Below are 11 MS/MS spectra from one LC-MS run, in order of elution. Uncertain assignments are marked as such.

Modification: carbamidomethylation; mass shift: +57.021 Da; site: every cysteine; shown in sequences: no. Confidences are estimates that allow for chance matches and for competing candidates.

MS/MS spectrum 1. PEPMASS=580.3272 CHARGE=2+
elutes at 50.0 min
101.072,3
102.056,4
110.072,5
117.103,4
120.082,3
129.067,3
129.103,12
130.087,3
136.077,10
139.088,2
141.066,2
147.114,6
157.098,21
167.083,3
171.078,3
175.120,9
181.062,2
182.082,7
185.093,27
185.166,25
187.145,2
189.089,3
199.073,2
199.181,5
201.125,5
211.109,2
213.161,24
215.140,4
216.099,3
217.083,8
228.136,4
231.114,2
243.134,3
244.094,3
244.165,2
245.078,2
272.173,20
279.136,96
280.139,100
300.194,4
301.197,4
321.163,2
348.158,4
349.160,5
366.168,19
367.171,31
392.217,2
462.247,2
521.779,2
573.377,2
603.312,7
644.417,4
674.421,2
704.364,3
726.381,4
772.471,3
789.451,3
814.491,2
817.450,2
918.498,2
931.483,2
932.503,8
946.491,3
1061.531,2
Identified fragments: 147.114 -> y1 +K; 392.217 -> y4 +TGS; 603.312 -> y6 +PN; 704.364 -> y7 +T; 817.450 -> y8 +L; 946.491 -> y9 +E; 213.161 -> b2 +VL; 129.103 -> y1-H2O; 130.087 -> y1-NH3; 521.779 -> y10-NH3++; 185.166 -> a2; 102.056 -> E immonium
First choice: VLELTPNTGSK picked at isotope +1
Estimated probability: 0.90
Lower-ranked matches: none

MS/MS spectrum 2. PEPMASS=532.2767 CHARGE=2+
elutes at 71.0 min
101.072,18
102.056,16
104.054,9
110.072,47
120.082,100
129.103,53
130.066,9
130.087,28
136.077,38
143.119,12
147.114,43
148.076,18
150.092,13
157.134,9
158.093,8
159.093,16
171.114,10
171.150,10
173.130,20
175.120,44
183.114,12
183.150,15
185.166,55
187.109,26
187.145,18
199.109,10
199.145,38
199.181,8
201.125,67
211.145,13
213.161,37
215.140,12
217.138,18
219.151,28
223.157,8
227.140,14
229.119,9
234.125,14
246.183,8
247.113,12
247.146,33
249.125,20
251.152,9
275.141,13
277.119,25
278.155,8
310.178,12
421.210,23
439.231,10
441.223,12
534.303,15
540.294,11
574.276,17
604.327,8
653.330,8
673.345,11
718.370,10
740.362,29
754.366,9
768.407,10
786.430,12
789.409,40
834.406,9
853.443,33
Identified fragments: 175.120 -> y1 +R; 574.276 -> y4 +FHD; 673.345 -> y5 +V; 786.430 -> y6 +L; 277.119 -> b2 +FE; 158.093 -> y1-NH3; 249.125 -> a2; 102.056 -> E immonium; 110.072 -> H immonium; 120.082 -> F immonium
First choice: FELVFHDR picked at isotope +1
Estimated probability: 0.60
Lower-ranked matches: none

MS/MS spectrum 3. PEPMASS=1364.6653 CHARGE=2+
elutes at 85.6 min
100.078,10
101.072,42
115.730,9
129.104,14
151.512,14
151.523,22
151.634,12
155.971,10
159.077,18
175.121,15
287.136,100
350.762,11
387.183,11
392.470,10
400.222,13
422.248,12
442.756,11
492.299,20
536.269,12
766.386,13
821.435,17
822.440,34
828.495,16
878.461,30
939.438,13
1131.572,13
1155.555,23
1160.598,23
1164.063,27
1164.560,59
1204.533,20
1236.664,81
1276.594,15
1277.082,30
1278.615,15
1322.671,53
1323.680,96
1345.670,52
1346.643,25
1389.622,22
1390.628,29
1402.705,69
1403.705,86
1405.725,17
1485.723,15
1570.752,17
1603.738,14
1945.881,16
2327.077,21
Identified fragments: 422.248 -> y3 +QFK; 766.386 -> y6 +EQS; 1204.533 -> y10; 1389.622 -> y12 +GQ; 2327.077 -> y21; 1164.063 -> y21++; 159.077 -> b2 +TG; 287.136 -> b3 +Q; 400.222 -> b4 +I; 129.104 -> y1-H2O; 1155.555 -> y21-NH3++; 878.461 -> b9-H2O; 821.435 -> b16-H2O++; 101.072 -> Q immonium; 1164.560 -> y21++ iso1; 1390.628 -> y12 iso1
First choice: TGQIPATLNLDNVGQHEGDEQSQFK picked at isotope +2
Estimated probability: 0.80
Lower-ranked matches: TGQIPATLNLDN(+0.98)VGQHEGDEQSQFK picked at isotope +1 (prob. 0.10)
Either deamidation, or the instrument picked a heavier isotope.

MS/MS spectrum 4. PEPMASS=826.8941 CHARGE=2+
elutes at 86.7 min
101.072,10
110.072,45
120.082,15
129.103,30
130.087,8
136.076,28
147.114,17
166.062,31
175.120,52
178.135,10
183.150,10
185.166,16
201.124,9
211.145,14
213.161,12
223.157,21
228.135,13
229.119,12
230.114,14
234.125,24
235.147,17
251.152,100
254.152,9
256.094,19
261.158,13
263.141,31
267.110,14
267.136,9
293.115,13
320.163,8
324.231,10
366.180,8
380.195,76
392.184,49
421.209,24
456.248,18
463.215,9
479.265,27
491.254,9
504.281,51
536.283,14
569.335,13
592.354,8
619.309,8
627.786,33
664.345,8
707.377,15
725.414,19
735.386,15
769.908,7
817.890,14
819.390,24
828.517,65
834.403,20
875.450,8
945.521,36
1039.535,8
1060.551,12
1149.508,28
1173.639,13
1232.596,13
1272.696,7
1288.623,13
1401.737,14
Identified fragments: 175.120 -> y1 +R; 504.281 -> y4 +LSE; 619.309 -> y5 +D; 819.390 -> y7 +AE; 627.786 -> y11++; 213.161 -> b2 +VL; 456.248 -> b5 +ADG; 569.335 -> b6 +I; 834.403 -> b8 +QD(+21.98); 1149.508 -> b11 +AED; 185.166 -> a2; 817.890 -> p-H2O++; 101.072 -> Q immonium
First choice: VLADGIQDAEDLSER + a sodium ion in place of a proton (+21.982 Da) (site open)
Estimated probability: 0.90
Lower-ranked matches: none

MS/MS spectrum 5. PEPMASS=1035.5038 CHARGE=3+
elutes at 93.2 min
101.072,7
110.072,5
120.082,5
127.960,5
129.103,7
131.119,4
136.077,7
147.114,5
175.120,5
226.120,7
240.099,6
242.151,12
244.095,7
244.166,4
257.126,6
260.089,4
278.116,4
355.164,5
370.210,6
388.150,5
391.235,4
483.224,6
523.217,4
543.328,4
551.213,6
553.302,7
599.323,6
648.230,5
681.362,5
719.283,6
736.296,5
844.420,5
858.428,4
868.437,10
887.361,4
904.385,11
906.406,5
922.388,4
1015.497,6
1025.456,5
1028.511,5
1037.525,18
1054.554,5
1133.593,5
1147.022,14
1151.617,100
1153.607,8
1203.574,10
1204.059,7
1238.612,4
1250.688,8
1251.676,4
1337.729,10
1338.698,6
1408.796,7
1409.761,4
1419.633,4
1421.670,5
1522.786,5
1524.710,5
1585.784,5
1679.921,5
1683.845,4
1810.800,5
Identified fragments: 147.114 -> y1 +K; 244.166 -> y2 +P; 391.235 -> y3 +F; 868.437 -> y7; 1015.497 -> y8 +F; 1810.800 -> y14; 1147.022 -> y18++; 1203.574 -> y19++ +L; 242.151 -> b2 +IQ; 370.210 -> b3 +Q; 129.103 -> y1-H2O; 1025.456 -> y16-H2O++; 681.362 -> b6-NH3; 1421.670 -> b23-H2O++; 355.164 -> internal PQE; 483.224 -> internal PQEQ; 101.072 -> Q immonium; 110.072 -> H immonium; 120.082 -> F immonium
First choice: IQQQSILPQEQPCCQLHFPEHNFPK picked at isotope +1
Estimated probability: 0.65
Lower-ranked matches: IQQQ(+0.98)SILPQEQPCCQLHFPEHNFPK (prob. 0.20)
Either deamidation, or the instrument picked a heavier isotope.

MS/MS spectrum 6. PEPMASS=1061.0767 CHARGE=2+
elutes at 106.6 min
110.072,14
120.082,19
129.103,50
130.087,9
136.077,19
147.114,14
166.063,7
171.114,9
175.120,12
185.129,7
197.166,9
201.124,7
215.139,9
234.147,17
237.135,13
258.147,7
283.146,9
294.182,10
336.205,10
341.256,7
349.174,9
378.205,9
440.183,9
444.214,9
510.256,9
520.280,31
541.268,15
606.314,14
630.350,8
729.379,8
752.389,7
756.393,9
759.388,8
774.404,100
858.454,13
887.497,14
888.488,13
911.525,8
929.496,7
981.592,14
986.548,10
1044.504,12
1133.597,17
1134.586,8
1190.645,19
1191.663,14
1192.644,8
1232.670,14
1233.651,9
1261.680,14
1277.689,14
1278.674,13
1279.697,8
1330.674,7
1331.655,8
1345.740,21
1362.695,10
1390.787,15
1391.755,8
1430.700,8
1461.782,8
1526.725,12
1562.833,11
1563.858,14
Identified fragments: 147.114 -> y1 +K; 234.147 -> y2 +S; 349.174 -> y3 +D; 606.314 -> y6 +GSL; 774.404 -> y8 +PA; 887.497 -> y9 +I; 986.548 -> y10 +V; 1190.645 -> y12 +GF; 1261.680 -> y13 +A; 341.256 -> b3 +KVI; 630.350 -> b6 +SSD; 759.388 -> b7 +E; 858.454 -> b8 +V; 929.496 -> b9 +A; 1133.597 -> b11 +GF; 1232.670 -> b12 +V; 1345.740 -> b13 +I; 129.103 -> y1-H2O; 130.087 -> y1-NH3; 756.393 -> y8-H2O; 171.114 -> internal VA; 201.124 -> internal IS; 258.147 -> internal GSL; 541.268 -> internal PAGSLD; 120.082 -> F immonium
First choice: KVISSDEVAGFVIPAGSLDSK picked at isotope +2
Estimated probability: 0.99
Lower-ranked matches: none

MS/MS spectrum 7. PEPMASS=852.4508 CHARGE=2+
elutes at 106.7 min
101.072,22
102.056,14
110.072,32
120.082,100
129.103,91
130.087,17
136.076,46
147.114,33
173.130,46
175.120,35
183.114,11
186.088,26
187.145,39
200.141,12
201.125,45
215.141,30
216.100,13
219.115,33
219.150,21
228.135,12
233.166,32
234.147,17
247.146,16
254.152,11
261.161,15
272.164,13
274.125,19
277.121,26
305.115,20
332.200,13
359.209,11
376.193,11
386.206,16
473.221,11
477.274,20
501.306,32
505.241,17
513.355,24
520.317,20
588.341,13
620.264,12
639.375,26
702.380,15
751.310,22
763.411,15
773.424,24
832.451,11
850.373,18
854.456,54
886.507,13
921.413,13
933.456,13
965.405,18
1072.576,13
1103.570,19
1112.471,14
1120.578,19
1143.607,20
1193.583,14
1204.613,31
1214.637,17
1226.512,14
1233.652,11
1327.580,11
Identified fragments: 147.114 -> y1 +K; 234.147 -> y2 +S; 933.456 -> y8; 1103.570 -> y10 +GL; 1204.613 -> y11 +T; 201.125 -> b2 +SI; 272.164 -> b3 +A; 386.206 -> b4 +N; 129.103 -> y1-H2O; 130.087 -> y1-NH3; 183.114 -> b2-H2O; 254.152 -> b3-H2O; 173.130 -> a2; 102.056 -> E immonium
First choice: SIANITGLNLDEEVSK picked at isotope +1
Estimated probability: 0.99
Lower-ranked matches: none

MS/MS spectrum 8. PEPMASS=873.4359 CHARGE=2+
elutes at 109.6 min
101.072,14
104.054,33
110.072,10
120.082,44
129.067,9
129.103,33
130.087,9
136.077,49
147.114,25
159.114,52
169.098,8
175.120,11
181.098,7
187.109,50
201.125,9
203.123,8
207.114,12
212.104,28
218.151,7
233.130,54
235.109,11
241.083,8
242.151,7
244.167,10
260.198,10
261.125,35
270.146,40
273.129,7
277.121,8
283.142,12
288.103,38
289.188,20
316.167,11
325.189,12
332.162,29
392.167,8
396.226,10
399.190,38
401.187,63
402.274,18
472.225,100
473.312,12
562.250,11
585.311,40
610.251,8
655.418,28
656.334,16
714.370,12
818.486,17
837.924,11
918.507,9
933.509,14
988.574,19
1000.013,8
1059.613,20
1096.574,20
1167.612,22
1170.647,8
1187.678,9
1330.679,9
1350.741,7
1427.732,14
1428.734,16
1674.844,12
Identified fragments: 147.114 -> y1 +K; 260.198 -> y2 +I; 655.418 -> y6; 818.486 -> y7 +Y; 933.509 -> y8 +D; 1096.574 -> y9 +Y; 1167.612 -> y10 +A; 1330.679 -> y11 +Y; 1427.732 -> y12 +P; 714.370 -> y12++; 187.109 -> b2 +SV; 129.103 -> y1-H2O; 130.087 -> y1-NH3; 169.098 -> b2-H2O; 159.114 -> a2; 283.142 -> internal PNA; 332.162 -> internal PYA; 392.167 -> internal MPY; 396.226 -> internal PNAI; 610.251 -> internal PYAYD; 104.054 -> M immonium; 136.077 -> Y immonium; 1428.734 -> y12 iso1
First choice: SVMPYAYDYPNAIIK picked at isotope +1
Estimated probability: 0.99
Lower-ranked matches: none

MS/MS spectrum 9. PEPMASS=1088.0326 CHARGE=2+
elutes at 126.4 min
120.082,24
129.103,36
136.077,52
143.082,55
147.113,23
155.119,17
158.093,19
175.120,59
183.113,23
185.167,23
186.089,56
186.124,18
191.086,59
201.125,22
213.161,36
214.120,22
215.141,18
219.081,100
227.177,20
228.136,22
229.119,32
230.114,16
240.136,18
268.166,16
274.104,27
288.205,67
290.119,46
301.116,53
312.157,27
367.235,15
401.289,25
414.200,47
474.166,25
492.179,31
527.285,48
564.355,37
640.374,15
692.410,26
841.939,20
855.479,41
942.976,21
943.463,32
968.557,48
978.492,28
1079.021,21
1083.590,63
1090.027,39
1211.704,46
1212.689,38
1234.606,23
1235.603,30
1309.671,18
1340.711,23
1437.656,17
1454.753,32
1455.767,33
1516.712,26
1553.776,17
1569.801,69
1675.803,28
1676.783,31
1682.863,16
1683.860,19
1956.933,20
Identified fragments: 175.120 -> y1 +R; 288.205 -> y2 +L; 401.289 -> y3 +L; 564.355 -> y4 +Y; 692.410 -> y5 +Q; 855.479 -> y6 +Y; 968.557 -> y7 +L; 1083.590 -> y8 +D; 1340.711 -> y10 +EK; 1454.753 -> y11 +N; 1569.801 -> y12 +D; 1682.863 -> y13 +I; 841.939 -> y13++; 942.976 -> y15++ +SD; 978.492 -> y16++ +A; 219.081 -> b2 +SM; 290.119 -> b3 +A; 492.179 -> b5 +SD; 158.093 -> y1-NH3; 474.166 -> b5-H2O; 191.086 -> a2; 1079.021 -> p-NH3++; 201.125 -> internal DI-CO; 227.177 -> internal LL; 229.119 -> internal DI; 274.104 -> internal ASD; 136.077 -> Y immonium; 1455.767 -> y11 iso1; 1683.860 -> y13 iso1
First choice: SMASDIDNEKDLYQYLLR picked at isotope +1
Estimated probability: 0.99
Lower-ranked matches: none

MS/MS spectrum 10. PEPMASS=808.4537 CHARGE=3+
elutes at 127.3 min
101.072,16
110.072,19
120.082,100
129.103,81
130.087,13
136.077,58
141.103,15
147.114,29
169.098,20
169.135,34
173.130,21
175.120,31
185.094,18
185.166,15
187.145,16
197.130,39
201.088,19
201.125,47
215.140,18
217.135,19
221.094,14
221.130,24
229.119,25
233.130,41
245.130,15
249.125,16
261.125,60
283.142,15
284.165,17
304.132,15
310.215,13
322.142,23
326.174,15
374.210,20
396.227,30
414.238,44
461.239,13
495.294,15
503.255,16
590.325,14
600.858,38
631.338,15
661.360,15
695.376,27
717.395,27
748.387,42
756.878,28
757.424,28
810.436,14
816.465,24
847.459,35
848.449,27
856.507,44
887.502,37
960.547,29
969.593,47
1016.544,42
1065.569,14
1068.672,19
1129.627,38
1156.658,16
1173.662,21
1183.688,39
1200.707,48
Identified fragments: 147.114 -> y1 +K; 590.325 -> y5; 661.360 -> y6 +A; 748.387 -> y7 +S; 847.459 -> y8 +V; 960.547 -> y9 +I; 1156.658 -> y11 +PV; 249.125 -> b2 +FT; 1065.569 -> b9; 129.103 -> y1-H2O; 130.087 -> y1-NH3; 1129.627 -> b21-NH3++; 221.130 -> a2; 284.165 -> internal SPV; 310.215 -> internal PVI; 326.174 -> internal PDL; 101.072 -> Q immonium; 120.082 -> F immonium; 136.077 -> Y immonium
First choice: FTSLYKPDLISPVIVSAVQSEK picked at isotope +2
Estimated probability: 0.90
Lower-ranked matches: none

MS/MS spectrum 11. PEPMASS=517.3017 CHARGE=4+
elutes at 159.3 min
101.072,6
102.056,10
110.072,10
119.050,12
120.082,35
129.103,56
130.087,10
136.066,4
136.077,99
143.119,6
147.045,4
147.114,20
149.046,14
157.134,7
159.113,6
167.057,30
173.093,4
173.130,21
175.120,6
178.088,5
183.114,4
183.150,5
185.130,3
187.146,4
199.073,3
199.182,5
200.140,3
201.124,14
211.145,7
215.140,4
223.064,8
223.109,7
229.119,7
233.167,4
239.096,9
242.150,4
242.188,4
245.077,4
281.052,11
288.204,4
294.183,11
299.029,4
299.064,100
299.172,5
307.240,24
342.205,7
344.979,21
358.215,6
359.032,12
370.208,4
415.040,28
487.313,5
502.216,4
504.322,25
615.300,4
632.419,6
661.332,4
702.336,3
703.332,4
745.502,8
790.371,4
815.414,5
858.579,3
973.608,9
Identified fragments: 147.114 -> y1 +K; 294.183 -> y2 +F; 504.322 -> y4 +PL; 632.419 -> y5 +K; 745.502 -> y6 +L; 858.579 -> y7 +I; 973.608 -> y8 +D; 487.313 -> y8++; 129.103 -> y1-H2O; 130.087 -> y1-NH3; 223.109 -> a2; 342.205 -> internal ILD; 358.215 -> internal PLF; 502.216 -> internal KEDE; 102.056 -> E immonium; 120.082 -> F immonium; 136.077 -> Y immonium
First choice: YSIKEDEILDILKPLFK picked at isotope +2
Estimated probability: 0.90
Lower-ranked matches: none

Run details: Taxon: Candida albicans. Recorded for this sample: material: isolated mitochondria; extract: FASP trypsin digest. Protease for the digest: trypsin. Data were collected with HCD fragmentation on LTQ Orbitrap Elite.